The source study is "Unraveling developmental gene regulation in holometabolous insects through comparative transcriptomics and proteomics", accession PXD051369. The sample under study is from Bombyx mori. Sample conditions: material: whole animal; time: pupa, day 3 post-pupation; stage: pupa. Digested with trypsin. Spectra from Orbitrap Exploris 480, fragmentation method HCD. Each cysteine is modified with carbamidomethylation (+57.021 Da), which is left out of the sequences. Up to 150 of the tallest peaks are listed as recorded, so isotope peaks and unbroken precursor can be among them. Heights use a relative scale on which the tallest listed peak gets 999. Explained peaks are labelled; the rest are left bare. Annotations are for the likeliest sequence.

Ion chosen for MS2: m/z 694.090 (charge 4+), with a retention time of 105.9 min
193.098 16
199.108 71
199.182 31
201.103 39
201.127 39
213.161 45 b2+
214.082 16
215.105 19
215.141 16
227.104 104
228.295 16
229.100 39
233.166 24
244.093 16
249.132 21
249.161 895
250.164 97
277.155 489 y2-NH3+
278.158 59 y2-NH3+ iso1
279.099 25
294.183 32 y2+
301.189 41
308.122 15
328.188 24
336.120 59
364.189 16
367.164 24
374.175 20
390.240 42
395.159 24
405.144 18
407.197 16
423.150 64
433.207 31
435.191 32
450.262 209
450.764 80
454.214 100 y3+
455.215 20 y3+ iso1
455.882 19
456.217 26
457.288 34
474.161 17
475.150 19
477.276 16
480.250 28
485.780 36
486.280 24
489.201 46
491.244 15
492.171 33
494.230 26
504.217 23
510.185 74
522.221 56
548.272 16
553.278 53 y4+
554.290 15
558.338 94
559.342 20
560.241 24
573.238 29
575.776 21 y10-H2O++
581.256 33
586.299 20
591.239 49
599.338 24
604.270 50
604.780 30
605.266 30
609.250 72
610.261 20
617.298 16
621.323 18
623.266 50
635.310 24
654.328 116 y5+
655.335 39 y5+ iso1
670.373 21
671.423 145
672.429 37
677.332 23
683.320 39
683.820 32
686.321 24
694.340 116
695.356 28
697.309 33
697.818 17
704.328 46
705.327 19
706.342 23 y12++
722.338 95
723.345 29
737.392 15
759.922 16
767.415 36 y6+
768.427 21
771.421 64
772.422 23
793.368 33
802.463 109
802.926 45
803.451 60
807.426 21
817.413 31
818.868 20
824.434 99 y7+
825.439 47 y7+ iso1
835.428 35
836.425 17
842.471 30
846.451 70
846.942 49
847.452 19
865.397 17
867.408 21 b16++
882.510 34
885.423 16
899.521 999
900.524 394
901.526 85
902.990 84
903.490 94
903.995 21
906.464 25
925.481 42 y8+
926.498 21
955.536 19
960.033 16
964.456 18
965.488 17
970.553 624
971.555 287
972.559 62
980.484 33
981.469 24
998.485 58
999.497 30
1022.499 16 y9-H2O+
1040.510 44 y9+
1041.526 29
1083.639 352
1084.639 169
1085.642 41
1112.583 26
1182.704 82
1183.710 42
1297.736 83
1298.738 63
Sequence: VLPEFDAPAHVGEGWQDTGLTVCFK 90%
Modified residues: only the fixed ones
Molecular formula: C126H185N31O38S
Calculated monoisotopic mass: 2772.3218 Da
Intensity explained: 13%
Bond coverage: 10 of 24
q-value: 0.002
Precursor neutral mass: 2772.331 Da
Stretches of unproven order: V1-L2, P3-E13, G14-Q16, F24-K25
Probable co-eluting peptide: YLLSSGYDVIAPMLTRPGK, charge 3, m/z 694.37; its peaks: 301.189 (y3+), 390.240 (b3+), 457.288 (y4+), 558.338 (y5+), 621.323 (b6+), 671.423 (y6+), 802.463 (y7+), 970.553 (y9+), 998.485 (b9+), 1083.639 (y10+), 1182.704 (y11+), 1297.736 (y12+)